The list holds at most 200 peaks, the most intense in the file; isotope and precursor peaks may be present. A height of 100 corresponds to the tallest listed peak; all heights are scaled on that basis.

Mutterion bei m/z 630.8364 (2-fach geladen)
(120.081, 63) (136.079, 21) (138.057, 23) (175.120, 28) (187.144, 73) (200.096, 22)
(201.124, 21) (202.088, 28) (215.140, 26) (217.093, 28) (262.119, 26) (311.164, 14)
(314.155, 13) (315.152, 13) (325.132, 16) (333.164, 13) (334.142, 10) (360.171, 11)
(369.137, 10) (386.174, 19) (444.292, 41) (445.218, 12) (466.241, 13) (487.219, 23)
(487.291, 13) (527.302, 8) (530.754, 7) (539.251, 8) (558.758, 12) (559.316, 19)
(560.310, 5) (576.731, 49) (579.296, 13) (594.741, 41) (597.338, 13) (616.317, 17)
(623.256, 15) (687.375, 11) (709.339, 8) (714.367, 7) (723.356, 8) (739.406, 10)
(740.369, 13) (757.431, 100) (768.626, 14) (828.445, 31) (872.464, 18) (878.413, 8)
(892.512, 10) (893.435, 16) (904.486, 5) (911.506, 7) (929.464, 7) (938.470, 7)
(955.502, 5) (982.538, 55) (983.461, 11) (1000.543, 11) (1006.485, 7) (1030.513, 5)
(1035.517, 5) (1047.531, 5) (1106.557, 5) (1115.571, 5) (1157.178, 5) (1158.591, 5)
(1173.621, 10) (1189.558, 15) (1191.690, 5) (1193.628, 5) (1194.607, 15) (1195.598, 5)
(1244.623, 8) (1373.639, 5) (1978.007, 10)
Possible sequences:
  TIAM(ox)APTDGLVR | confident, 99%
Mods: oxidation on M4 | Molecular formula: C53H93N15O18S | Calculated monoisotopic mass: 1259.6544 Da | Precursor error: +3.1 ppm | Backbone bonds with an ion: 6 of 11 | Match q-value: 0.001 | Taxon: Corynebacterium glutamicum | Precursor neutral mass: 1259.658 Da
Matched peaks:
y7	757.431
a2	187.144
y10-CH4SO	982.538
y4	444.292
y8	828.445
y1	175.120
b2	215.140
y5	559.316
y7-H2O	739.406

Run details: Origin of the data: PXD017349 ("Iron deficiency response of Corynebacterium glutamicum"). Organism: Corynebacterium glutamicum ATCC 13032. Experimental condition: strain: ATCC 13032; genotype: wild type; material: cells; medium: glucose minimal medium; time: late exponential phase; treatment: regular iron; dose: 36 µM iron. The proteins were cleaved with trypsin. Instrument of acquisition: TripleTOF 6600.